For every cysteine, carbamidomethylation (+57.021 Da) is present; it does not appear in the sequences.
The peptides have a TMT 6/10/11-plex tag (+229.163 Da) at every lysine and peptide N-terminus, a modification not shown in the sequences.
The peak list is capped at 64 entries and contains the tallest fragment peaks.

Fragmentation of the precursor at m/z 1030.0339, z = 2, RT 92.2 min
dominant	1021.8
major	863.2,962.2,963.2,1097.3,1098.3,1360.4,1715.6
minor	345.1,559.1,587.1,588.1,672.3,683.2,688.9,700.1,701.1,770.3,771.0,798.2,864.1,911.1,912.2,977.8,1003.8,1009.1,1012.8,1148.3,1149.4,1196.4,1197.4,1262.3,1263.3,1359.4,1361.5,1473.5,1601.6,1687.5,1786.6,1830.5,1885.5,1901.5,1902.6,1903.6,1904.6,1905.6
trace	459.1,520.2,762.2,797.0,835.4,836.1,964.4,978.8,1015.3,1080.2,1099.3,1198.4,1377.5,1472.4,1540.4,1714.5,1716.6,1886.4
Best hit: DNQLYVWNNYFVVR
Confidence: 99%
Formula: C94[13C]4H140N23[15N]O25 | Calculated mass: 2058.0526 Da | Matched intensity: 45% | Bond coverage: 9 of 13 | Protein: Adhesion G protein-coupled receptor L1 (Adgrl1, Q80TR1) | Neutral mass: 2058.053 Da
Marked peaks: [(1021.8, "precursor-NH3++"), (962.2, "b(6)"), (863.2, "b(5)"), (1097.3, "y(8)"), (700.1, "b(4)"), (587.1, "b(3)"), (1359.4, "y(10) or b(9)-NH3"), (1196.4, "y(9)"), (701.1, "b(4) 13C"), (911.1, "y(7)"), (345.1, "b(1)"), (672.3, "a(4)"), (588.1, "b(3) 13C"), (1148.3, "b(7)"), (1262.3, "b(8)"), (1263.3, "b(8) 13C"), (559.1, "a(3)"), (1714.5, "y(13)"), (1080.2, "y(8)-NH3"), (835.4, "a(5)"), (459.1, "b(2)"), (1472.4, "y(11)"), (797.0, "y(6)"), (520.2, "y(4)")]

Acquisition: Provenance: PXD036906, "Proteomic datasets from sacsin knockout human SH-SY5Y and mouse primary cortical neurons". The sample under study is from Mus musculus. Digestion of the proteins employed trypsin. How were the ions fragmented? By CID. Low-resolution MS/MS; allow 0.5 m/z on fragment masses.